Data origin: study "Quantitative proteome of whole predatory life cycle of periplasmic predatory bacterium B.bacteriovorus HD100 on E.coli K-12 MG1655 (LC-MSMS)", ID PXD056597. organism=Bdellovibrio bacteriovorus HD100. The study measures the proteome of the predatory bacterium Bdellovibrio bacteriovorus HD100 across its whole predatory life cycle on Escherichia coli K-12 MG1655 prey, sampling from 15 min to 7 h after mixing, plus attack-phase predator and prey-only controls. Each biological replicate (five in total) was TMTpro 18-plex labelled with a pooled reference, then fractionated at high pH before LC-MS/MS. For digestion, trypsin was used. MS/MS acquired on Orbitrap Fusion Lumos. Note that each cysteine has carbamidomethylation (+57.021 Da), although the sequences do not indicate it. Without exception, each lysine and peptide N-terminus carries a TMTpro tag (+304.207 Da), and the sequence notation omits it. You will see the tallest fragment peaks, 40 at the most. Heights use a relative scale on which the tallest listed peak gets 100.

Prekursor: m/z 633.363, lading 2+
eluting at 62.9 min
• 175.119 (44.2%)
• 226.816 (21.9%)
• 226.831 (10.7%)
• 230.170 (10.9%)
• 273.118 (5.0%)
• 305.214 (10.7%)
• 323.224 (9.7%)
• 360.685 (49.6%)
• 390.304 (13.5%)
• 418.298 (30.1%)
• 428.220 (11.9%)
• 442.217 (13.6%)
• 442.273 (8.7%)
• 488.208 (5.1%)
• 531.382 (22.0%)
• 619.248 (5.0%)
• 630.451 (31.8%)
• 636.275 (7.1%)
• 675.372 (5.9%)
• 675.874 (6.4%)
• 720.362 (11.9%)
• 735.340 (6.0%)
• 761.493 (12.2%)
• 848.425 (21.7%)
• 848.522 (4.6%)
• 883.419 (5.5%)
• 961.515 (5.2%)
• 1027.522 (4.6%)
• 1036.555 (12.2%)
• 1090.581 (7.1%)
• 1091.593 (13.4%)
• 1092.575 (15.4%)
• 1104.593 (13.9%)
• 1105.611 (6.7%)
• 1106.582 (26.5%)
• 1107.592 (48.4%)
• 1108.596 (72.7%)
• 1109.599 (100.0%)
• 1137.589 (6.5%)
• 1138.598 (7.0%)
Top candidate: ILVMSQDR
P(correct): 99%
Mods: only the fixed ones | Molecular formula: C48[13C]7H97N13[15N]2O16S | Calculated mass: 1264.7134 Da | Explained intensity: 32% | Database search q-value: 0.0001 | Protein match: Uncharacterized protein (Bd3740, Q6MH23) | Protein positions: 177-184 | Organism: Bdellovibrio bacteriovorus | Residues whose order the peaks leave open: Q6-D7
Annotated peaks: y1 at 175.119, y2-NH3 at 273.118, cleaved tag at 305.214, a1 at 390.304, b1 at 418.298, y4-NH3 at 488.208, b2 at 531.382, y5-NH3 at 619.248, b3 at 630.451, y5 at 636.275, y6 at 735.340, b4 at 761.493, y7 at 848.425, b5 at 848.522, b7 at 1091.593